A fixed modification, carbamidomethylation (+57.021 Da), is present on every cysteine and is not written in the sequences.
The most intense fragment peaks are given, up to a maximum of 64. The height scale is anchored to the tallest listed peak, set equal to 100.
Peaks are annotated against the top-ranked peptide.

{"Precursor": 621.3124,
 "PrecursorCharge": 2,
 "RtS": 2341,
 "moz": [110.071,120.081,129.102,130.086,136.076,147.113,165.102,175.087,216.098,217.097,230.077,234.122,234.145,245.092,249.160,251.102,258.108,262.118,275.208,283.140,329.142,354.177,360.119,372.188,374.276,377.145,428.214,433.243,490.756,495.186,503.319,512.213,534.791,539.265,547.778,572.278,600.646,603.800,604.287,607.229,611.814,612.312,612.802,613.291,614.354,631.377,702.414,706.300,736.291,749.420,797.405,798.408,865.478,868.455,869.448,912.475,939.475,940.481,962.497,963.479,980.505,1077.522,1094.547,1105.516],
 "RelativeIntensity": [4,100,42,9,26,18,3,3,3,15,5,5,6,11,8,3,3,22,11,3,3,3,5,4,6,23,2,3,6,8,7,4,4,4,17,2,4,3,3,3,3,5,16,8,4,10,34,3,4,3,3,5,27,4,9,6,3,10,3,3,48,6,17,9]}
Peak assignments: y1 (147.113) | y2 (275.208) | y3 (374.276) | y4 (503.319) | y5 (631.377) | y6 (702.414) | y7 (865.478) | y7^2 (433.243) | y8 (980.505) | y8^2 (490.756) | y9 (1094.547) | y9^2 (547.778) | b2 (262.118) | b3 (377.145) | y1-18 (129.102) | y1-17 (130.086) | y5-17 (614.354) | y8-18 (962.497) | y8-17 (963.479) | y9-17 (1077.522) | y9-17^2 (539.265) | b2-17 (245.092) | b3-17 (360.119) | a2 (234.122) | parent-18^2 (612.312) | parent-17^2 (612.802) | int(ND) (230.077) | int(QE) (258.108) | int(AQEV) (428.214) | immonium F (120.081) | immonium Y (136.076)
Candidates, best first: {"FNDYAQEVKK": "99%"}
Modifications: none; Calculated mass: 1240.6088 Da; Precursor mass error: +1.2 ppm; Intensity explained: 76%; Source protein: Threonine--tRNA ligase (thrS, A0A6N2RVF7); Protein positions: 558-567; Taxon: Bacteroides intestinalis; Neutral mass: 1240.610 Da; Residues whose order the peaks leave open: none

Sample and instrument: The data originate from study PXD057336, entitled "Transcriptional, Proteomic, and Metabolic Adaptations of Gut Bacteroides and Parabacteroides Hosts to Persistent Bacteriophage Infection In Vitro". Enzyme: trypsin. MS instrument: Orbitrap Exploris 480 | fragmentation: HCD.